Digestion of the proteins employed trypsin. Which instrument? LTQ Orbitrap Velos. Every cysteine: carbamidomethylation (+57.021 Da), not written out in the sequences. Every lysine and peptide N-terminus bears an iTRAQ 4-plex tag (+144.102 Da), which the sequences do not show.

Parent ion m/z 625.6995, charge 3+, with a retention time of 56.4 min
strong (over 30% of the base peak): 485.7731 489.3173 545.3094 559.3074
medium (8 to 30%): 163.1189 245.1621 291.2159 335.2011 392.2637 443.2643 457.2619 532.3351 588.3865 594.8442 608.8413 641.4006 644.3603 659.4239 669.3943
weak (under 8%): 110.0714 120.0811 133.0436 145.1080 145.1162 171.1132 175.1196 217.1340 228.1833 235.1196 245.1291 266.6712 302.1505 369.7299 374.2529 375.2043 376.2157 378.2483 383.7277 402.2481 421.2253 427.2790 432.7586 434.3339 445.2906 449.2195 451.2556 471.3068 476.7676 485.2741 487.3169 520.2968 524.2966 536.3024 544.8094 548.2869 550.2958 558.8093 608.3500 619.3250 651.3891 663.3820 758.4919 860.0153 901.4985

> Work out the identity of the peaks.
291.2159 y1, 392.2637 y2, 489.3173 y3, 245.1621 y3++, 588.3865 y4, 659.4239 y5, 758.4919 y6, 532.3351 b2, 266.6712 b2++, 669.3943 b3, 335.2011 b3++, 383.7277 b4++, 457.2619 b5++, 485.7731 b6++, 559.3074 b7++, 608.8413 b8++, 644.3603 b9++, 374.2529 y2-H2O, 471.3068 y3-H2O, 663.3820 y11-H2O++, 651.3891 b3-H2O, 476.7676 b6-H2O++, 641.4006 a3, 171.1132 int. VA, 217.1340 int. PF-CO, 235.1196 int. HP, 245.1291 int. PF, 302.1505 int. PFG, 375.2043 int. GFVA, 449.2195 int. PFGF, 548.2869 int. PFGFV, 619.3250 int. PFGFVA, 110.0714 immonium H, 120.0811 immonium F, 145.1080 intact tag

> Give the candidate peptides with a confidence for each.
KDHPFGFVAVPTK
Estimated probability: 0.99

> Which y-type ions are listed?
y1, y2, y3, y4, y5 and y6.

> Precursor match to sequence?
Error in ppm: -0.7 (calculated m/z 625.6999).

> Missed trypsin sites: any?
The sequence shows 1: after K1.